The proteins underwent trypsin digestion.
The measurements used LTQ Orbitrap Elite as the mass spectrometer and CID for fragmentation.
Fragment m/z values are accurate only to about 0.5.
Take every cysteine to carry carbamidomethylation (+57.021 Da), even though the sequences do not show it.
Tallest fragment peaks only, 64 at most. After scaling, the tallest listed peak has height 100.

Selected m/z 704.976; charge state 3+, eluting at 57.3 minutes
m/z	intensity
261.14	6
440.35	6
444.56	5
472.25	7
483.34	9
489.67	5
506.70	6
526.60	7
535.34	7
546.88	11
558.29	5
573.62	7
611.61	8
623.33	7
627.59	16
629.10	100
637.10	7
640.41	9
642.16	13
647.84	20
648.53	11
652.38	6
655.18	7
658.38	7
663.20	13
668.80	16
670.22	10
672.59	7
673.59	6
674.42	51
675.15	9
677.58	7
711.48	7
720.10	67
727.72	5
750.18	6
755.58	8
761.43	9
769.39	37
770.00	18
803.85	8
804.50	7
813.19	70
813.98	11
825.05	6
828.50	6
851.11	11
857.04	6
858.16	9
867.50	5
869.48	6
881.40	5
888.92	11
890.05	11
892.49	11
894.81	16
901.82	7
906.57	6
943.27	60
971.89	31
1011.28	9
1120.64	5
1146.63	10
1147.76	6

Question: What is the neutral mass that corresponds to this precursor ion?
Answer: 2111.906 Da; that is (m/z − 1.00728) times 3.

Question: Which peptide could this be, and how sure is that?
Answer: GNGPYSVGCTDLMFDHTNK, 99%

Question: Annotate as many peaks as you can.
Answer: 261.14 is y2; 472.25 is b5-NH3; 558.29 is b6-H2O; 611.61 is y10++ or b12++; 629.10 is y16+++; 658.38 is b7-NH3; 675.15 is b7; 720.10 is y12++; 761.43 is y6; 769.39 is y13++; 813.19 is y14++; 892.49 is y7 or b9; 894.81 is y15++; 943.27 is y16++; 971.89 is y17++; 1120.64 is y9

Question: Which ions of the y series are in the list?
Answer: y2, y6, y9, y12, y13, y14, y15, y16 and y17.

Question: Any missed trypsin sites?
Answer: No site was missed.

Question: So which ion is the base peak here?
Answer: The ion y16+++ accounts for m/z 629.10: the last 16 residues (PYSVGCTDLMFDHTNK), charge 3+.

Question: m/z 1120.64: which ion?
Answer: The ion at m/z 1120.64 is y9, corresponding to the last 9 residues (DLMFDHTNK), charge 1+.